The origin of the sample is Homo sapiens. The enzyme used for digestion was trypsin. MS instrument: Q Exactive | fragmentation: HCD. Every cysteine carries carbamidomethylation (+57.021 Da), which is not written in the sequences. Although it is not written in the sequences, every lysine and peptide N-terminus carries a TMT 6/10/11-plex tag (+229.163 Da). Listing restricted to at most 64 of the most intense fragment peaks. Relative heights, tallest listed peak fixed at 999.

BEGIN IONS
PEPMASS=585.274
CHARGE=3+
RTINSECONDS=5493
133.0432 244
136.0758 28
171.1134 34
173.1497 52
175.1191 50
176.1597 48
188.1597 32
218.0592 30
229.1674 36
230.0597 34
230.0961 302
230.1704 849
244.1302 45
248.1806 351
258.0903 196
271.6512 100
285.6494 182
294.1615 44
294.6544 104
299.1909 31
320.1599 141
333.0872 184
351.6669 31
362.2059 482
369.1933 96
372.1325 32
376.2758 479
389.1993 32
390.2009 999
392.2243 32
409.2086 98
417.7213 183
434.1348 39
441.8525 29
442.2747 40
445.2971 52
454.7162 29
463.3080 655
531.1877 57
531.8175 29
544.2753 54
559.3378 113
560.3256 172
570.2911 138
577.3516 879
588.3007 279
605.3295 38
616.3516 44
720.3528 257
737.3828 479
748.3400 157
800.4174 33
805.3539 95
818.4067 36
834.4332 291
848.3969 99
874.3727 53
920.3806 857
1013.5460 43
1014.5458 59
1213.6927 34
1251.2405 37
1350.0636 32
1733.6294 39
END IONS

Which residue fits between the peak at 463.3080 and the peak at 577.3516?
Gap 114.0436: asparagine (N), residue mass 114.0429.

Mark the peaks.
376.2758 -> y1 +K | 463.3080 -> y2 +S | 577.3516 -> y3 +N | 737.3828 -> y4 +C | 369.1933 -> y4²⁺ | 834.4332 -> y5 +P | 417.7213 -> y5²⁺ | 390.2009 -> b1 +C | 588.3007 -> b3 +PT | 805.3539 -> b5 +CG | 920.3806 -> b6 +D | 445.2971 -> y2-H2O | 559.3378 -> y3-H2O | 560.3256 -> y3-NH3 | 720.3528 -> y4-NH3 | 409.2086 -> y5-NH3²⁺ | 570.2911 -> b3-H2O | 362.2059 -> a1 | 218.0592 -> int CG | 230.0961 -> int PC-CO | 258.0903 -> int PC | 333.0872 -> int CGD | 372.1325 -> int PCN | 434.1348 -> int TCGD | 531.1877 -> int PTCGD | 133.0432 -> immonium C(cam) | 230.1704 -> tag ion

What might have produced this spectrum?
CPTCGDPCNSK - secure